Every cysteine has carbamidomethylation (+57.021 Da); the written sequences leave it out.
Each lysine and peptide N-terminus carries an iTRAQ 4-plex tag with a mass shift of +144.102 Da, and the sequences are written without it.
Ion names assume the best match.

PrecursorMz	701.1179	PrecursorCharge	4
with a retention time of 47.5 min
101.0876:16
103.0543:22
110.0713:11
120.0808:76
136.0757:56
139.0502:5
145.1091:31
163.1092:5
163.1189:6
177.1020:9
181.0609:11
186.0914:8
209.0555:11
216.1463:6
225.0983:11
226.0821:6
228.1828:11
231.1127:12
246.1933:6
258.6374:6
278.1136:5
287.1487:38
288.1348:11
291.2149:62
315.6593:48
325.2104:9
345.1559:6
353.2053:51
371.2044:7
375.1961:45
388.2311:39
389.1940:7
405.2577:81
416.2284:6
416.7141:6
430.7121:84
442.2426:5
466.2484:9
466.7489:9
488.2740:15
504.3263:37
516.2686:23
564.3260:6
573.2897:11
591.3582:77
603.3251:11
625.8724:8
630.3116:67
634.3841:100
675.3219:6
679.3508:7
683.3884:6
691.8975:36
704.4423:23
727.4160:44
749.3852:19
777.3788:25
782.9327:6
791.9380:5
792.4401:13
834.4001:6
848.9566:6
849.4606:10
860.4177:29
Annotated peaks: 110.07 immonium H, 120.08 immonium F, 136.08 immonium Y, 145.11 cleaved tag, 216.15 b1, 258.64 b3²⁺, 278.11 int YGG, 287.15 b4²⁺, 291.21 y1, 315.66 b5²⁺, 325.21 a2, 353.21 b2, 388.23 y2-NH3, 389.19 b6²⁺, 405.26 y2, 430.71 b7-H2O²⁺, 488.27 a3, 504.33 y3, 516.27 b3, 564.33 int KYQ, 573.29 b4, 591.36 y4, 625.87 y8-NH3²⁺, 630.31 b5, 634.38 y8²⁺, 679.35 int N[Deamidated]KYQ, 683.39 y9-NH3²⁺, 691.90 y9²⁺, 704.44 y5, 727.42 y10²⁺, 749.39 a6, 777.38 b6, 782.93 y11-H2O²⁺, 791.94 y11²⁺, 848.96 y12²⁺, 849.46 y12²⁺ iso1, 860.42 b7-H2O
ID: AHYGGFTVQNEAN[Deamidated]KYQISVNK (confidence 0.95)
Formula: C117[13C]9H193N32[15N]3O37; Bonds covered: 16 of 20; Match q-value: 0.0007; Protein: Fibrinogen beta chain (FGB, P02675); Protein's organism: Homo sapiens; Measured neutral mass: 2800.442 Da

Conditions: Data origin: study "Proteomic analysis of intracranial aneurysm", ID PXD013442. The sample is from Homo sapiens. Sample details: material: brain vessel tissue; groups in itraq mix: control and three intracranial aneurysm subgroups (pooled). The sample was digested using trypsin. The spectra come from LTQ Orbitrap, and fragmentation was by HCD.